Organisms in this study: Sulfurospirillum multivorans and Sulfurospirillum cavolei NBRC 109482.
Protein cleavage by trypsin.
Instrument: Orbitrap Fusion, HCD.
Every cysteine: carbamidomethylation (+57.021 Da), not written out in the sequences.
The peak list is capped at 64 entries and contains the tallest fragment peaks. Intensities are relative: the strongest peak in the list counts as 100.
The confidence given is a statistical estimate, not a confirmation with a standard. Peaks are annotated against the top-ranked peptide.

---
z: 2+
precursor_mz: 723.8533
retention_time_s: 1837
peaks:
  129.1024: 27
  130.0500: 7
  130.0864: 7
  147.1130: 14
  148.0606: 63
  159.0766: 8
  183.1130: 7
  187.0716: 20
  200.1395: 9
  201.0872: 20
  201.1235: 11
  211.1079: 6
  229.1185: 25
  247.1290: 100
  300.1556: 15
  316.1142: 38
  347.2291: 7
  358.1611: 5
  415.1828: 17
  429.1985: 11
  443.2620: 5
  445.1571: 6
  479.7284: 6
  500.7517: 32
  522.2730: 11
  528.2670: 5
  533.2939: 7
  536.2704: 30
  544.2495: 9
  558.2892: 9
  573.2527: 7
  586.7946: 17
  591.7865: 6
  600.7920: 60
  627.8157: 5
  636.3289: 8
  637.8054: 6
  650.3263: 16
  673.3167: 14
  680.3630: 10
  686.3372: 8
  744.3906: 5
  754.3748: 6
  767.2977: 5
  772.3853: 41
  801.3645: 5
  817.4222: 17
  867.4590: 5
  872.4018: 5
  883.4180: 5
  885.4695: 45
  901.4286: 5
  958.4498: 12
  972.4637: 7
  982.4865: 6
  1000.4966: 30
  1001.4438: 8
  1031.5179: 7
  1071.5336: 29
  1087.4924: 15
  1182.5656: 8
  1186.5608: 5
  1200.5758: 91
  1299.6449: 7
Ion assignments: {"130.0500": "y1-H2O", "148.0606": "y1", "159.0766": "int. DA-CO", "183.1130": "b2-NH3", "187.0716": "int. DA", "200.1395": "b2", "201.0872": "int. AE", "229.1185": "y2-H2O", "247.1290": "y2", "300.1556": "int. IDA", "316.1142": "int. DAE", "358.1611": "y3-H2O", "415.1828": "int. DAEV", "429.1985": "y4-H2O", "443.2620": "b4", "445.1571": "int. DDDV", "500.7517": "b9++", "536.2704": "b10++", "558.2892": "b5", "591.7865": "b11-H2O++", "600.7920": "b11++", "650.3263": "b12++", "673.3167": "b6", "744.3906": "a7", "754.3748": "b7-H2O", "772.3853": "b7", "867.4590": "b8-H2O", "885.4695": "b8", "982.4865": "b9-H2O", "1000.4966": "b9", "1071.5336": "b10", "1182.5656": "b11-H2O", "1200.5758": "b11", "1299.6449": "b12"}
Top candidate: AKKDDDVIDAEVE
Reliability: 0.99
Other candidates: n/a
Modifications: none
Formula: C60H99N15O26
Calculated mass: 1445.6886 Da
Share of listed intensity explained: 75%
Bonds covered: 10 of 12
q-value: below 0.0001
Source protein: Chaperone protein DnaK (dnaK, A0AA86AMD5)
Residues: 616-628
Observed mass: 1445.692 Da
Residues whose order the peaks leave open: A1-K2, K3-D4
Probably co-isolated: GDNEDVHFADTVK, charge 2, m/z 723.83; its peaks: y1 147.1130, y3 347.2291, y5 533.2939, y6 680.3630, b7 767.2977, y7 817.4222, y9 1031.5179